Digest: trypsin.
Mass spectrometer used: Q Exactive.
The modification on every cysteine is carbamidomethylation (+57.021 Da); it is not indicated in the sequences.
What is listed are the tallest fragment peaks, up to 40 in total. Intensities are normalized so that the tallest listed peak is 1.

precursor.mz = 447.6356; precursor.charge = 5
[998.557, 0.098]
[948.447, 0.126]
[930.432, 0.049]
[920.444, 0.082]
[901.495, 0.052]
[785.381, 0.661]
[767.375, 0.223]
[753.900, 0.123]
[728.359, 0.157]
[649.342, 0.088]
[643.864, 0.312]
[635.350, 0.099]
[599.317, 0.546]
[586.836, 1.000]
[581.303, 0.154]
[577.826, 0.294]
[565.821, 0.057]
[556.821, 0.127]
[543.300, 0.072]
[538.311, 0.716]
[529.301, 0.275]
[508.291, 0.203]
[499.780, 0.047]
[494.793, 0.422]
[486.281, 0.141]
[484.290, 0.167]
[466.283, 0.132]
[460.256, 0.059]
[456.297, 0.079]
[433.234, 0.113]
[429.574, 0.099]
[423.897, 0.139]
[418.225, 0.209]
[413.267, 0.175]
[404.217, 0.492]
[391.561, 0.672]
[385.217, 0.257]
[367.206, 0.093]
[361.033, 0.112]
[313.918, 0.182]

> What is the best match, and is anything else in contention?
ERVVDEGYNPSYGARPLRR
Confidence in the match: 99%

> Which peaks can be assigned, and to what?
367.21,b3-H2O
385.22,b3
391.56,y10(3+)
413.27,y7(2+)
429.57,y11(3+)
456.30,a4
466.28,b4-H2O
484.29,b4
486.28,y8-NH3(2+)
494.79,y8(2+)
529.30,y9-H2O(2+)
538.31,y9(2+)
577.83,y10-H2O(2+)
581.30,b5-H2O
586.84,y10(2+)
599.32,b5
635.35,y11-NH3(2+)
643.86,y11(2+)
728.36,b6
753.90,y13(2+)
767.38,b7-H2O
785.38,b7
920.44,a8
930.43,b8-H2O
948.45,b8

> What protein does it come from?
Chaperone protein ClpC1, chloroplastic (CLPC1, Q9FI56), residues 852 to 870; it is shared, with other genes numbering 1.

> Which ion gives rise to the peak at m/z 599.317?
The peak at m/z 599.317 comes from b5, that is, the first 5 residues (ERVVD), charge 1+.